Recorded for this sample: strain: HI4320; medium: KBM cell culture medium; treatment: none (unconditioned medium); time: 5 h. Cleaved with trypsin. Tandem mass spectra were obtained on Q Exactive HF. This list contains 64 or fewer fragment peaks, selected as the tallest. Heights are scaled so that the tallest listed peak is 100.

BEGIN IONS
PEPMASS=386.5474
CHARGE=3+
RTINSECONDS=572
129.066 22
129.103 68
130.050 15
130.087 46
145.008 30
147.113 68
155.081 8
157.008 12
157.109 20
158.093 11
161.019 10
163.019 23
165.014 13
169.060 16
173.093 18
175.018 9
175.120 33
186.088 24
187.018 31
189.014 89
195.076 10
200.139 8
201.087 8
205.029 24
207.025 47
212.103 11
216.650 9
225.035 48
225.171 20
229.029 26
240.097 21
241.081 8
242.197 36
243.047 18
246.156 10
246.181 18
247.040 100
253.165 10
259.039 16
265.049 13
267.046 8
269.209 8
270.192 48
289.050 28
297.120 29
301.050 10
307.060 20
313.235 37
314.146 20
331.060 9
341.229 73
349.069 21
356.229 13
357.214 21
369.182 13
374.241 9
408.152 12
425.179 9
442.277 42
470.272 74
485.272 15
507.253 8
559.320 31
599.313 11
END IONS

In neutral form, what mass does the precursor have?
(m/z − 1.00728) × 3 = 1156.620 Da.

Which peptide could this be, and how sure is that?
1. RIAEEGQQVK (99%)

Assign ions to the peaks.
y1-H2O (129.103); y1-NH3 (130.087); y1 (147.113); a2 (242.197); y2 (246.181); b2-NH3 (253.165); b2 (270.192); a3 (313.235); internal GQQ (314.146); b3 (341.229); y3-H2O (356.229); y3-NH3 (357.214); y3 (374.241); a4 (442.277); b4 (470.272); y4-NH3 (485.272); y5 (559.320); b5 (599.313)

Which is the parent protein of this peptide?
PTS system glucose-specific EIIA component (crr, B4EZR8, Proteus mirabilis), residues 106 to 115.